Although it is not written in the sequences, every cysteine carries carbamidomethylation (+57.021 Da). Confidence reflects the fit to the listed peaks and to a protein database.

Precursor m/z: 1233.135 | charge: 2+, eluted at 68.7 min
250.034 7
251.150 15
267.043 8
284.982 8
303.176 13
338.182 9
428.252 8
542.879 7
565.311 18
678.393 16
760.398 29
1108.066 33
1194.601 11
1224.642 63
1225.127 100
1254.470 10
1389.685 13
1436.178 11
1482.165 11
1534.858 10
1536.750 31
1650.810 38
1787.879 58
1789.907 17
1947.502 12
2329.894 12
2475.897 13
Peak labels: [(303.18, "y2"), (760.40, "y6"), (1389.69, "y12"), (1536.75, "y13"), (1650.81, "y14"), (1787.88, "y15"), (1108.07, "y19^2"), (251.15, "b2"), (338.18, "b3"), (565.31, "b5"), (678.39, "b6"), (1789.91, "b16-17"), (428.25, "int(SINL)")]
Top hit: IHSINLHNFSNSVLETLNEQR (90%)
Calculated mass: 2464.2459 Da
Explained intensity: 51%
Bonds covered: 9 of 20
Protein match: Zinc finger and BTB domain-containing protein 20 (ZBTB20, Q9HC78)
Species: Homo sapiens
Observed mass: 2464.255 Da
Residues the ladder does not order: I1-H2, I4-N5, S10-E15, T16-E19, Q20-R21

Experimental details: The sample derives from Homo sapiens. Recorded for this sample: strain: U2OS; treatment: untreated; time: 0 h; extract: His10-SUMO-2 conjugate purification (denaturing). Enzyme: trypsin. Fragmentation method: HCD.